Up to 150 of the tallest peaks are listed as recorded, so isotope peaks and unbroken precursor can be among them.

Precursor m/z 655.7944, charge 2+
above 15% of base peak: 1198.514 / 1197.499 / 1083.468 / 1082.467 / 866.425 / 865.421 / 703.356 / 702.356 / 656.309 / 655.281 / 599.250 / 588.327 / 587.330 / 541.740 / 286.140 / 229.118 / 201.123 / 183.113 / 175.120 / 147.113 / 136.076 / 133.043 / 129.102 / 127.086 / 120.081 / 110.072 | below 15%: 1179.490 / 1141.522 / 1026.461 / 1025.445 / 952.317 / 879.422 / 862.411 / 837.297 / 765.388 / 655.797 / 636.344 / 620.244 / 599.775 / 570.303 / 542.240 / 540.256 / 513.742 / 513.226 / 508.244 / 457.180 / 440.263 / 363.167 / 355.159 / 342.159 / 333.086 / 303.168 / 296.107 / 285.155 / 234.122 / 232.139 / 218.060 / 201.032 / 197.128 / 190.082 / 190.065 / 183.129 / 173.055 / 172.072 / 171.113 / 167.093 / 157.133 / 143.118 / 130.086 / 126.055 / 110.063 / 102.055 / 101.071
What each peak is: 110.072 imm(H), 120.081 imm(F), 129.102 y1-H2O+, 130.086 y1-NH3+, 133.043 imm(C(cam)), 136.076 imm(Y), 147.113 y1+, 173.055 internal DG, 190.065 internal GC[+57.0215]-CO, 201.123 a2+, 218.060 internal GC[+57.0215], 229.118 b2+, 286.140 b3+, 333.086 internal DGC[+57.0215], 440.263 y3+, 457.180 internal DFH[+57.0215], 513.226 y7++, 541.740 y8++, 542.240 y8++ isotope, 570.303 y4-NH3+, 587.330 y4+, 599.250 y9++, 620.244 internal YDFH[+57.0215], 655.797 precursor++, 702.356 y5+, 703.356 y5+ isotope, 865.421 y6+, 866.425 y6+ isotope, 1025.445 y7+, 1082.467 y8+, 1083.468 y8+ isotope, 1179.490 y9-H2O+, 1197.499 y9+
Match: IDGC[+57.0215]YDFH[+57.0215]VK
Conf.: favoured
Precursor neutral mass: 1309.574 Da

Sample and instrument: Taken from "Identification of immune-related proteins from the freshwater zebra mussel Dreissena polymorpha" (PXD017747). The origin of the sample is Dreissena polymorpha. The protease used was trypsin. Source instrument: Q Exactive HF.